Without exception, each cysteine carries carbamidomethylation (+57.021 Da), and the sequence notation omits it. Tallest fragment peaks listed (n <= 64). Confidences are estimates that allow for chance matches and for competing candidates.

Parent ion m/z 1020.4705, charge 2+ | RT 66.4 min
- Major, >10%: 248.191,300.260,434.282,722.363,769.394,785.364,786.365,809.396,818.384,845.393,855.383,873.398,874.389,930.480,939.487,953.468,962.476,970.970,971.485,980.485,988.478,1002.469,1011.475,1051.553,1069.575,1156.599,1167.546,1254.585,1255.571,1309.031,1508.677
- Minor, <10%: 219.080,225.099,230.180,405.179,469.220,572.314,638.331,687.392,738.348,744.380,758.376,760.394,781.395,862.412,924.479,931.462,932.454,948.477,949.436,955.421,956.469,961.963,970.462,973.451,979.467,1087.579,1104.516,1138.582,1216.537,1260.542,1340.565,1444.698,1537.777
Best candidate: AM[Oxidation]VSPFHSPPSTPSS[Phospho]PGVR[Label:13C(6)] (prob. 85%) or anything else (prob. 15%)
PTMs: oxidation on M2, phosphorylation on S15 and a heavy SILAC label on R19
Molecular formula: C79[13C]6H133N24O30PS
Theoretical neutral mass: 2038.9279 Da
Intensity explained: 59%
Backbone bonds with an ion: 8 of 18
Species: Homo sapiens
Annotated peaks:
  219.08 b2
  225.10 int. HS
  405.18 b4
  434.28 y4
  469.22 int. SPFH
  687.39 y7-H3PO4
  722.36 b7-CH4SO
  769.39 y15-H3PO4(2+)
  785.36 y7
  786.37 b7
  809.40 b8-CH4SO
  818.38 y15(2+)
  845.39 a8
  855.38 b8-H2O
  873.40 b8
  955.42 y9-H2O
  970.46 b9
  971.49 p-H3PO4(2+)
  973.45 y9
  988.48 p-CH4SO(2+)
  1011.48 p-H2O(2+)
  1069.58 y11-H3PO4
  1156.60 y12-H3PO4
  1167.55 y11
  1254.59 y12
  1255.57 b12
  1508.68 b15-H3PO4
  1537.78 y15-H3PO4

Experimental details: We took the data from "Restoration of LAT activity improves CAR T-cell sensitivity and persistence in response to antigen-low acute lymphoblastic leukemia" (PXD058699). Organism: Homo sapiens. For digestion, trypsin was used. Instrument used: Q Exactive HF-X. Fragmentation used: HCD.